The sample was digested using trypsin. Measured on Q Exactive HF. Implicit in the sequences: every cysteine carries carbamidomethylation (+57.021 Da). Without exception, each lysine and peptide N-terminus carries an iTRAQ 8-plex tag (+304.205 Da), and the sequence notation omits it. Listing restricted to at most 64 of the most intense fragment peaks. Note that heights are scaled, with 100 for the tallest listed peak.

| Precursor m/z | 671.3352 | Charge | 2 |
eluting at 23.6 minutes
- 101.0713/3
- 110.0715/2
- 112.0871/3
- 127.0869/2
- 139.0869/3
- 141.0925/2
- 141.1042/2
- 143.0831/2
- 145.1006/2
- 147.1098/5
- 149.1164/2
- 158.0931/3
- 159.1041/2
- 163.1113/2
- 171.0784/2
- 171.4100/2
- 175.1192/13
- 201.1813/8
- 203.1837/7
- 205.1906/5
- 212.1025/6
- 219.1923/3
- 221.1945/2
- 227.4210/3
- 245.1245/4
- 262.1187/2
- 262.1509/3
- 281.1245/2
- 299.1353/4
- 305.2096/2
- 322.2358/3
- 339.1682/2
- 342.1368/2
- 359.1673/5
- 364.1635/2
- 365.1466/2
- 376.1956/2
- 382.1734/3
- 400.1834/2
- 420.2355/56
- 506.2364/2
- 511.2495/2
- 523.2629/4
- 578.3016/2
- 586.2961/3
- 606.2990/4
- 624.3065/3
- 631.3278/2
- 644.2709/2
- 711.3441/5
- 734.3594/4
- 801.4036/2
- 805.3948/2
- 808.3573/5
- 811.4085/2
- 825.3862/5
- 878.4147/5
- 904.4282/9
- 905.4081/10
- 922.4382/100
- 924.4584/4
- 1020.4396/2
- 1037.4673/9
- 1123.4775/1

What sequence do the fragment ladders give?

The precursor ion (m/z 671.3352, charge 2+) has a neutral mass of 1340.656 Da.

For the y series, read from the C-terminus and start from water plus a proton (19.018):
y1 175.1192: +156.1014 = R
y2 262.1509: +87.0317 = S
y3 376.1956: +114.0447 = N
y4 523.2629: +147.0673 = F
y5 624.3065: +101.0436 = T
y6 711.3441: +87.0376 = S
y7 825.3862: +114.0421 = N
y8 922.4382: +97.0520 = P
Taking the last y ion from MH+ leaves 419.22 = D with the terminal +304.21

The match is DPNSTFNSR (calculated mass 1340.663 Da).

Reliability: 99%
Fragment annotation: 175.1192 [y1] | 262.1509 [y2] | 376.1956 [y3] | 523.2629 [y4] | 624.3065 [y5] | 711.3441 [y6] | 825.3862 [y7] | 922.4382 [y8] | 420.2355 [b1] | 158.0931 [y1-NH3] | 245.1245 [y2-NH3] | 359.1673 [y3-NH3] | 506.2364 [y4-NH3] | 606.2990 [y5-H2O] | 808.3573 [y7-NH3] | 904.4282 [y8-H2O] | 905.4081 [y8-NH3] | 801.4036 [b5-H2O] | 212.1025 [PN internal] | 262.1187 [FN internal] | 281.1245 [PNS-H2O internal] | 299.1353 [PNS internal] | 400.1834 [PNST internal] | 112.0871 [imm(R-NH3)]